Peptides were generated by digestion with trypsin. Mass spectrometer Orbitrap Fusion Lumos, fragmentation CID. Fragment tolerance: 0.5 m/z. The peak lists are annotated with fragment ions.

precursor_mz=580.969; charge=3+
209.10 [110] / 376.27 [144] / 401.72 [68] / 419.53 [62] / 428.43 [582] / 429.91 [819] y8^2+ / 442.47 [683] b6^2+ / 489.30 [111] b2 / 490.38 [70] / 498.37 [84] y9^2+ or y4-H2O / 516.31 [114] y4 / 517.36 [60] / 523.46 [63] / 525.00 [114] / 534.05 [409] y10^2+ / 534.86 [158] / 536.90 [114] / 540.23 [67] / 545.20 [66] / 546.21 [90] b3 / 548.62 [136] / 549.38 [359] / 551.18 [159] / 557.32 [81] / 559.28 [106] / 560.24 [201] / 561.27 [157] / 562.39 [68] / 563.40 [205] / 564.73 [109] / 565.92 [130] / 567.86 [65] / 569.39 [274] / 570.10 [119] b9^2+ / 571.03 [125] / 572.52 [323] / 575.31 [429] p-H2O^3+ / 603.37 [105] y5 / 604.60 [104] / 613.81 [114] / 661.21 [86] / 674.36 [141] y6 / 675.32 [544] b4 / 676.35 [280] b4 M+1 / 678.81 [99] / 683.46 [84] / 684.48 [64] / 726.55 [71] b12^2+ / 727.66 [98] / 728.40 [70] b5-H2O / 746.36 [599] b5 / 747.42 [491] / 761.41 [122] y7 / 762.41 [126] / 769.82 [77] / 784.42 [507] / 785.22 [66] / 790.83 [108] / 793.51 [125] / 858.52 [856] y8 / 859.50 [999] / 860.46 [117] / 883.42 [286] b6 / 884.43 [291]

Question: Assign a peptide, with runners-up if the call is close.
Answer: (tmt)-MQGEAHPSASLIDR [0.99]